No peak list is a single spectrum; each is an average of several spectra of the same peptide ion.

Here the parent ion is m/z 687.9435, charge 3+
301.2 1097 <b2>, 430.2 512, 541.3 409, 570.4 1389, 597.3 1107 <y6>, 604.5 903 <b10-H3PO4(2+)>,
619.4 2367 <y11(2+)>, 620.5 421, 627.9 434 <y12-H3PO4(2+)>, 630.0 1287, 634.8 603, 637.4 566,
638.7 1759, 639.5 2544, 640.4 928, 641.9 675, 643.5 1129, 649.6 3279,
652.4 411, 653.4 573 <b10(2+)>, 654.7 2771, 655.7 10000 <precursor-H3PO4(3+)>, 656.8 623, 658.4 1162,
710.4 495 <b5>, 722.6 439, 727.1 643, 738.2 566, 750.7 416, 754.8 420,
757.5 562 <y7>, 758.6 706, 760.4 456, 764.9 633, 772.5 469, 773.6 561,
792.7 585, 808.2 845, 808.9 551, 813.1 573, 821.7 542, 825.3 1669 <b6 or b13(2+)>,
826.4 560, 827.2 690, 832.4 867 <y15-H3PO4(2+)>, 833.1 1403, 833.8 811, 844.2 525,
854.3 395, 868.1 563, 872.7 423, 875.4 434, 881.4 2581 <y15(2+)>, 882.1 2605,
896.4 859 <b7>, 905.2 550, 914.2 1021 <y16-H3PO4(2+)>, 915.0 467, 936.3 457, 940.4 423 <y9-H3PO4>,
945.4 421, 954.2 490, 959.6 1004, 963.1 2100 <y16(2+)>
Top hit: HYFFDDAKNS(+79.97)C(+57.02)PSTVGH
P(correct): 95%
Not ruled out: none close
Modified residues: phosphorylation on S10 and carbamidomethylation on C11
Intensity explained: 40%
Residues whose order the peaks leave open: F3-D5, K8-S10, P12-H17

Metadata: Species sampled: Plasmodium falciparum. How were the ions fragmented? By CID. Fragment tolerance: 0.5 m/z.